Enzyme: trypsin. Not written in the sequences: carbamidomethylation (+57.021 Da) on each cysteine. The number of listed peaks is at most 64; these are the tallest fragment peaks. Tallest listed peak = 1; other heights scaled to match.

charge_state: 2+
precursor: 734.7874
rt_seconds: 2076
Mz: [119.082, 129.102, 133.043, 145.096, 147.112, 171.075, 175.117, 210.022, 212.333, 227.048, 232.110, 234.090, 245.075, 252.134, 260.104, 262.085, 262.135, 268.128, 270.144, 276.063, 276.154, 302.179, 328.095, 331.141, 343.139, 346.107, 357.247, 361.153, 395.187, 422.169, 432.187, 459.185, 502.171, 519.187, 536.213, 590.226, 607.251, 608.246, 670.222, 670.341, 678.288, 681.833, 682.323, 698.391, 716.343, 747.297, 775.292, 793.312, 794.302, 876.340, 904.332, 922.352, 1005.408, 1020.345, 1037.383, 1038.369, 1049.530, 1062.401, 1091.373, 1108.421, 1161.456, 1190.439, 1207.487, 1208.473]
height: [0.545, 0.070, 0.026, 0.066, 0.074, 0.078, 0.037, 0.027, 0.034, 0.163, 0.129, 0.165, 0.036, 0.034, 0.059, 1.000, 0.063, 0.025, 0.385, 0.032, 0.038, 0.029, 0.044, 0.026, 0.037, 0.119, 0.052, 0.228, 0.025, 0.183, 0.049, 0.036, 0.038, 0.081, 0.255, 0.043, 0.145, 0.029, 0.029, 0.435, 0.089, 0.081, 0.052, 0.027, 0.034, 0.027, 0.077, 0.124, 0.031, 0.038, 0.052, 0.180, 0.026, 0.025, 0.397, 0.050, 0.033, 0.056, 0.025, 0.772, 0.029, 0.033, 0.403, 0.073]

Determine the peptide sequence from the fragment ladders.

At charge 2+, a precursor m/z of 734.7874 gives a neutral mass of 1467.560 Da.

Series: y; read from: C-terminus; start: water plus a proton (19.018):
y1 147.112: +128.094 = K
y2 262.135: +115.023 = D
y3 422.169: +160.034 = C(+57.02)
y4 536.213: +114.044 = N
y5 607.251: +71.038 = A
y6 678.288: +71.037 = A
y7 793.312: +115.024 = maybe D
y8 922.352: +129.040 = E
y9 1037.383: +115.031 = D
y10 1108.421: +71.038 = A
y11 1207.487: +99.066 = V
From the final y ion to the whole peptide (MH+): 261.08 = possibly C(+57.02) + T, or M(+15.99) + N (order not shown)

The b series is read from the N-terminus and starts from a proton (1.007):
b2 262.085: +261.078 = possibly C(+57.02) + T, or M(+15.99) + N (order not shown)
b3 361.153: +99.068 = V
b4 432.187: +71.034 = A

So far the sequence reads [261.078]VADE[115.024]AANCDK, with masses in place of the unread parts.

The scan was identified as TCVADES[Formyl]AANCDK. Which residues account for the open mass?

261.078: TC[Carbamidomethyl], 261.078 by calculation
115.024: S[Formyl], 115.027 by calculation
The peptide's calculated mass is 1467.561 Da.

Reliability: strong, 90%
Peaks accounted for: 262.09: b2 | 1108.42: y10 | 1207.49: y11 | 1037.38: y9 | 536.21: y4 | 361.15: b3 | 422.17: y3 | 922.35: y8 | 234.09: a2 | 607.25: y5 | 232.11: int CV-CO | 793.31: y7 | 678.29: y6 | 519.19: y9^2+ | 775.29: y7-H2O | 147.11: y1 | 129.10: y1-H2O | 262.14: y2 | 260.10: int CV | 904.33: y8-H2O | 432.19: b4 | 590.23: y5-NH3 | 343.14: b3-H2O | 245.08: int DE | 276.06: int CD | 133.04: imm. C(cam) | 331.14: int CVA | 1020.35: y9-NH3